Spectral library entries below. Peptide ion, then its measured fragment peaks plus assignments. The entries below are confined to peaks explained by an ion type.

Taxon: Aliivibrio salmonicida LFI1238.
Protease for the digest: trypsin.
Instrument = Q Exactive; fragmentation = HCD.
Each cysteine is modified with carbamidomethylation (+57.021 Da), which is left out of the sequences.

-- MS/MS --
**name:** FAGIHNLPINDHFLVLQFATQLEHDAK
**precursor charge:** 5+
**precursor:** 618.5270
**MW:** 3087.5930
m/z	INTENSITY	label
218.150	54	y2
219.112	46	b2
233.165	100	internal FL-28
242.150	24	internal LQ
253.093	23	internal DH
261.160	51	internal FL
333.177	22	y3
470.235	47	y4
599.278	47	y5
665.337	45	b12(2+)
712.362	64	y6
738.872	38	b13(2+)
795.419	53	b14(2+)
823.394	25	y7-17
836.427	36	b15-17(2+)
840.421	28	y7
844.948	66	b15(2+)
941.467	70	y8
1012.507	32	y9
1159.575	28	y10
Assignment confidence: very strong

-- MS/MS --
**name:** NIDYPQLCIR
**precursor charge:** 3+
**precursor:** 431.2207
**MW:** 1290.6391
m/z	INTENSITY	label
101.071	31	imm. Q
133.043	19	imm. C(cam)
136.076	53	imm. Y
158.092	12	y1-17
175.119	58	y1
200.139	98	a2
211.108	10	b2-17
226.118	38	internal PQ
228.134	63	b2
246.127	24	internal LC-28
271.176	9	y2-17
274.122	14	internal LC
288.203	37	y2
326.134	10	b3-17
343.161	68	b3
385.204	28	y6-17(2+)
393.718	36	y6(2+)
448.233	100	y3
506.224	22	b4
561.317	85	y4
672.349	33	y5-17
689.375	20	y5
786.427	16	y6
Assignment confidence: very strong

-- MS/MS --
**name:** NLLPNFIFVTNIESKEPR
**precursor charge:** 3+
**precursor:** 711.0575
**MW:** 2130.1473
m/z	INTENSITY	label
175.119	8	y1
183.149	6	internal LP-28
184.108	5	internal PN-28
200.139	100	a2
211.108	5	b2-17
211.144	6	internal LP
212.103	59	internal PN
228.134	55	b2
233.165	7	internal FI-28
234.124	5	internal NF-28
261.159	6	internal FI
262.119	6	internal NF
272.172	52	y2
323.208	11	b3-18
324.191	9	b3-17
341.218	43	b3
359.171	72	internal PNF
401.214	6	y3
472.255	19	internal LPNF
616.341	16	y5
619.323	9	internal PNFIF
660.351	7	y11(2+)
745.383	15	y6
790.426	5	y13(2+)
858.468	7	y7
895.975	19	y15(2+)
972.511	14	y8
1073.558	36	y9
1172.627	27	y10
1302.673	5	y11-17
1319.696	49	y11
1432.779	14	y12
1579.846	5	y13
Assignment confidence: very strong